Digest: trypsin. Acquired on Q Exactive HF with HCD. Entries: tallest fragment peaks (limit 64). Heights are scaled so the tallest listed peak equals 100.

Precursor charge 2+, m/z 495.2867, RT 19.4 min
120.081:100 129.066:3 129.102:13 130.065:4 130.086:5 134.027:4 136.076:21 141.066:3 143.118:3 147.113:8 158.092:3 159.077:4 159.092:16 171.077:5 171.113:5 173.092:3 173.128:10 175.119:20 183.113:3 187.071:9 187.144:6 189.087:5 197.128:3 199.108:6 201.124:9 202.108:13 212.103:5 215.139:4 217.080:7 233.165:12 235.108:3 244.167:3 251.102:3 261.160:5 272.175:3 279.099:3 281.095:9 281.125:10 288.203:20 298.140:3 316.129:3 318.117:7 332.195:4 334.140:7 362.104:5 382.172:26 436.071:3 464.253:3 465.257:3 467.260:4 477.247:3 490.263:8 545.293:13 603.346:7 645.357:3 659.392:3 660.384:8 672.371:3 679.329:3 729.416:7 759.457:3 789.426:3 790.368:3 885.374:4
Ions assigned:
  147.113 y1 +K
  545.293 y5
  729.416 y7 +AL
  261.160 b2 +LF
  332.195 b3 +A
  129.102 y1-18
  130.086 y1-17
  233.165 a2
  298.140 int PAE
  120.081 Imm-F
Hits:
- LFALPAETK (prob. 95%)
Mods: none
Elemental formula: C47H76N10O13
Theoretical neutral mass: 988.5593 Da
Measured neutral mass: 988.559 Da